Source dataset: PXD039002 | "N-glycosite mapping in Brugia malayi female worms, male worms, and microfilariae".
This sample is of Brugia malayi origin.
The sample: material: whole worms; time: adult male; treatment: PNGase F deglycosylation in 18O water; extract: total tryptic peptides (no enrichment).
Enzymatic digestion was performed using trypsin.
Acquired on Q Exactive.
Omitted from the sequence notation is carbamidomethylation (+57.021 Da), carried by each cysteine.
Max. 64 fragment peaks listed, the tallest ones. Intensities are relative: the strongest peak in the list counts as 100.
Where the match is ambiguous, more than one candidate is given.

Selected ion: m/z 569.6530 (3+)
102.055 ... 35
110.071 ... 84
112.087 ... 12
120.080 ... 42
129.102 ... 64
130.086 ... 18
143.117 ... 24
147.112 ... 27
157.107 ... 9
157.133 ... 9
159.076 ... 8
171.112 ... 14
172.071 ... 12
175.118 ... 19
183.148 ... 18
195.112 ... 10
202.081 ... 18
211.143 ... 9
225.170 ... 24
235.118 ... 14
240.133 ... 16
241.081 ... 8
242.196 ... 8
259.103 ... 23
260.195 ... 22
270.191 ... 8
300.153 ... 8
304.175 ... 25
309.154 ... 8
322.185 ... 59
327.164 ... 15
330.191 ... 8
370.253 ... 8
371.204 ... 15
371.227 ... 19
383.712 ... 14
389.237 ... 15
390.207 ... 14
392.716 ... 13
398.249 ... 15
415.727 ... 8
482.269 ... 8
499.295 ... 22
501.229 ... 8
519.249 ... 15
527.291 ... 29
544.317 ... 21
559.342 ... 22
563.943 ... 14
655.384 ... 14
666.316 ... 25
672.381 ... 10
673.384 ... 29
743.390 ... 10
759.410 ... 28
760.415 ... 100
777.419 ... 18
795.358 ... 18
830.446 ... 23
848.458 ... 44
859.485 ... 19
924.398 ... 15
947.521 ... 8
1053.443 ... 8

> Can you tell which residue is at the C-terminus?
It is lysine (K).

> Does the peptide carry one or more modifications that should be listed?
No modifications to list.

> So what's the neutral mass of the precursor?
1705.937 Da [(m/z − 1.00728) × 3].

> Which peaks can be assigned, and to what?
Imm-E = 102.055 | Imm-H = 110.071 | y1-H2O = 129.102 | y1-NH3 = 130.086 | int(IG-CO) = 143.117 | y1 = 147.112 | a2 = 157.133 | int(GT) = 159.076 | int(IG) = 171.112 | int(NG) = 172.071 | int(PI-CO) = 183.148 | int(SN) = 202.081 | int(PI) = 211.143 | int(HP) = 235.118 | int(SNG) = 259.103 | y2 = 260.195 | int(GIE) = 300.153 | b3-H2O = 304.175 | b3 = 322.185 | y3-H2O = 371.227 | y3 = 389.237 | b9-H2O++ = 415.727 | y5 = 559.342 | b7-H2O = 672.381 | y6 = 673.384 | y7-NH3 = 743.390 | b8-H2O = 759.410 | y7 = 760.415 | b8 = 777.419 | b9-H2O = 830.446 | b9 = 848.458 | y8 = 859.485 | b10 = 947.521

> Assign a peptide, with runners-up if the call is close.
AIHPIGTSAVSNGIEIK [99%]
Probably co-isolated: RIQEKEEEFENTR [z=3] - y1 = 175.118 | b2 = 270.191 | y3 = 390.207 | b3 = 398.249 | y4 = 519.249 | b4 = 527.291 | b5 = 655.384 | y5 = 666.316 | y6 = 795.358 | y7 = 924.398 | y8 = 1053.443